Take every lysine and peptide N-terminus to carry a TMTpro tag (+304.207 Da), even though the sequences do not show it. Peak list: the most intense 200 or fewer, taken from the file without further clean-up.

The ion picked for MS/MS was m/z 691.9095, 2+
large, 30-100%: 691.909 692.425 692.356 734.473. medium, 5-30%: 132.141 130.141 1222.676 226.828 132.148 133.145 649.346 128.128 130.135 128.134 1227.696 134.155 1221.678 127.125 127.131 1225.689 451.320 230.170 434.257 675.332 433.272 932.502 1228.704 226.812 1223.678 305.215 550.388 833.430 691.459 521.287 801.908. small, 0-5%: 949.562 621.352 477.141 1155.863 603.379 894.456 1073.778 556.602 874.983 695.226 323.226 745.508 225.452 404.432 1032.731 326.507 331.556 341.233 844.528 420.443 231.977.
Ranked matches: {"ESQPSVK": 0.95}
PTMs: only the fixed ones; Formula: C48[13C]14H105N11[15N]4O19; Mass error: -1.3 ppm; Matched intensity: 54%; Protein's organism: Bdellovibrio bacteriovorus; Neutral mass: 1381.804 Da
Marked peaks: 127.125 is reporter, 127.131 is reporter, 128.128 is reporter, 128.134 is reporter, 130.135 is reporter, 130.141 is reporter, 132.141 is reporter, 132.148 is reporter, 133.145 is reporter, 134.155 is reporter, 305.215 is tag ion, 434.257 is b(1), 451.320 is y(1), 521.287 is b(2), 550.388 is y(2), 621.352 is a(3), 649.346 is b(3), 691.909 is p²⁺, 734.473 is y(4), 833.430 is b(5), 844.528 is y(5)-H2O, 932.502 is b(6), 949.562 is y(6)

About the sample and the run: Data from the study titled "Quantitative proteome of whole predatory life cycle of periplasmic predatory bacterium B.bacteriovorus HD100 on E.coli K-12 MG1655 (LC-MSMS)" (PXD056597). In terms of species, the sample is from Bdellovibrio bacteriovorus HD100. The sample: strain: HD100 and K-12 MG1655; material: cell pellet; genotype: wild type; medium: Ca/HEPES buffer. Proteolysis: trypsin. The instrument was Orbitrap Fusion Lumos.